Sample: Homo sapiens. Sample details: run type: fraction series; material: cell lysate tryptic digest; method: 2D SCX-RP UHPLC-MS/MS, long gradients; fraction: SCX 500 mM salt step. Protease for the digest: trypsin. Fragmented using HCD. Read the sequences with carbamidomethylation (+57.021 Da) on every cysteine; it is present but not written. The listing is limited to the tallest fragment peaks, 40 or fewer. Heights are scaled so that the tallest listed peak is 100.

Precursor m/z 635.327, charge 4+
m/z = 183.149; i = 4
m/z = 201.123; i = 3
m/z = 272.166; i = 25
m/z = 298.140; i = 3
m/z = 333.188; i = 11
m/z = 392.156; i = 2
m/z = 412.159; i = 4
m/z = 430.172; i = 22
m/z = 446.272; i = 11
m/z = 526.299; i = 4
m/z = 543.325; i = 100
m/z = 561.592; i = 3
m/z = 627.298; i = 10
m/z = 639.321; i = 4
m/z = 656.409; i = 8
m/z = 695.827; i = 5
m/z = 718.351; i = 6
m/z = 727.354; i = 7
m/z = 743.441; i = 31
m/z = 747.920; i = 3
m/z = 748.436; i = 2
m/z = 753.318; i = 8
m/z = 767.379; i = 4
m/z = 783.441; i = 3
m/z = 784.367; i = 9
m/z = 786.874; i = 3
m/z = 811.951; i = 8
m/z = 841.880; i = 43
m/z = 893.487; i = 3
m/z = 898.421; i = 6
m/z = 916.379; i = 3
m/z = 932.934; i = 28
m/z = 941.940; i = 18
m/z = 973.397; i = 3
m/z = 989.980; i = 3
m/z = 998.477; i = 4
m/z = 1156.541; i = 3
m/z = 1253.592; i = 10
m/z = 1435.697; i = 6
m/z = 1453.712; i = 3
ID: YQ[+0.9840]HPPEYGAARPAQDISLPLSAR, 0.99
Modifications: deamidation on Q2
Chemical formula: C113H172N32O35
Intensity explained: 83%
From protein: Angiomotin (AMOT, Q4VCS5)
Location: 281-303
Organism: Homo sapiens
Neutral mass: 2537.279 Da
Order not shown by the fragments: Y1-H3, P4-E6, A10-Q14, S21-R23
Annotation:
m/z = 183.149; i = 4; label = ?
m/z = 201.123; i = 3; label = int(IS)
m/z = 272.166; i = 25; label = y5++
m/z = 298.140; i = 3; label = ?
m/z = 333.188; i = 11; label = y3+
m/z = 392.156; i = 2; label = ?
m/z = 412.159; i = 4; label = b3-H2O+
m/z = 430.172; i = 22; label = b3+
m/z = 446.272; i = 11; label = y4+
m/z = 526.299; i = 4; label = y5-NH3+
m/z = 543.325; i = 100; label = y5+
m/z = 561.592; i = 3; label = b15+++
m/z = 627.298; i = 10; label = ?
m/z = 639.321; i = 4; label = ?
m/z = 656.409; i = 8; label = y6+
m/z = 695.827; i = 5; label = ?
m/z = 718.351; i = 6; label = ?
m/z = 727.354; i = 7; label = ?
m/z = 743.441; i = 31; label = y7+
m/z = 747.920; i = 3; label = y14++
m/z = 748.436; i = 2; label = ?
m/z = 753.318; i = 8; label = b6+
m/z = 767.379; i = 4; label = ?
m/z = 783.441; i = 3; label = y15++
m/z = 784.367; i = 9; label = b14++
m/z = 786.874; i = 3; label = ?
m/z = 811.951; i = 8; label = y16++
m/z = 841.880; i = 43; label = b15++
m/z = 893.487; i = 3; label = y17++
m/z = 898.421; i = 6; label = b16++
m/z = 916.379; i = 3; label = b7+
m/z = 932.934; i = 28; label = b17-H2O++
m/z = 941.940; i = 18; label = b17++
m/z = 973.397; i = 3; label = b8+
m/z = 989.980; i = 3; label = ?
m/z = 998.477; i = 4; label = b18++
m/z = 1156.541; i = 3; label = ?
m/z = 1253.592; i = 10; label = ?
m/z = 1435.697; i = 6; label = ?
m/z = 1453.712; i = 3; label = ?